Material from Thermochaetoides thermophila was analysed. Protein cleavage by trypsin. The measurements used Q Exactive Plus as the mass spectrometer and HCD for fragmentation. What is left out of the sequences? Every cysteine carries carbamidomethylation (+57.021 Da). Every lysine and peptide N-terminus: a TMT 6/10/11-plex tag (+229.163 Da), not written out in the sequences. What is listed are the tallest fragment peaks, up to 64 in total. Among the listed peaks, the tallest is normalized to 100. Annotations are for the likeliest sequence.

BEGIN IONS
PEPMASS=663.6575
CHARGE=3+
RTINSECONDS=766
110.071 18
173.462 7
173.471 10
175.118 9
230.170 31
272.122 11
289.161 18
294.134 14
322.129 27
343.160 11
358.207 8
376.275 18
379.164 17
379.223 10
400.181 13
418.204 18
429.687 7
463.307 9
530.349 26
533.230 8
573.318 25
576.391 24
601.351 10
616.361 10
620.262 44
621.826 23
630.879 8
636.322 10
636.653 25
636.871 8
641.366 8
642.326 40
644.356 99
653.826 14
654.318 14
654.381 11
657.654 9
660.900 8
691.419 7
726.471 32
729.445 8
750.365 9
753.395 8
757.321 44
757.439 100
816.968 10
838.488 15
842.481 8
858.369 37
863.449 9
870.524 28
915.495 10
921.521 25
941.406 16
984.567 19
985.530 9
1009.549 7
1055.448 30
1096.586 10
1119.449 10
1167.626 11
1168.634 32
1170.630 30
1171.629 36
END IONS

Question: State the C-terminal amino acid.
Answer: The residue is arginine (R).

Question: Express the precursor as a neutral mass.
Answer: Taking the proton mass 1.00728 off the m/z and then multiplying by 3 gives 1987.951 Da.

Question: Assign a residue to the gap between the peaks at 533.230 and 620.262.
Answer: The observed gap, 87.032, agrees with the residue mass of serine (S), 87.032.

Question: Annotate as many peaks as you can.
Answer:
175.118: y1
289.161: y2
418.204: y3
533.230: y4
620.262: y5
757.321: y6
379.164: y6^2
858.369: y7
429.687: y7^2
1119.449: y9
573.318: b4
644.356: b5
757.439: b6
870.524: b7
984.567: b8
941.406: y8-CH4SO
1055.448: y9-CH4SO
616.361: a5
729.445: a6
642.326: precursor-CH4SO^3
657.654: precursor-H2O^3
110.071: H immonium
230.170: tag ion

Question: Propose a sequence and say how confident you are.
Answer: NATGALLNM(ox)THSDENR 99%

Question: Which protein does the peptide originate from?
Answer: Vacuolar protein 8 (CTHT_0028960, G0S7V6, Chaetomium thermophilum), residues 188 to 203.

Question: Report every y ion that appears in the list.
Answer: y1, y2, y3, y4, y5, y6, y7 and y9.

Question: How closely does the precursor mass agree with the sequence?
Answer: The error is -3.9 ppm relative to the theoretical m/z of 663.6601.

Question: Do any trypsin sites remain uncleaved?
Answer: None.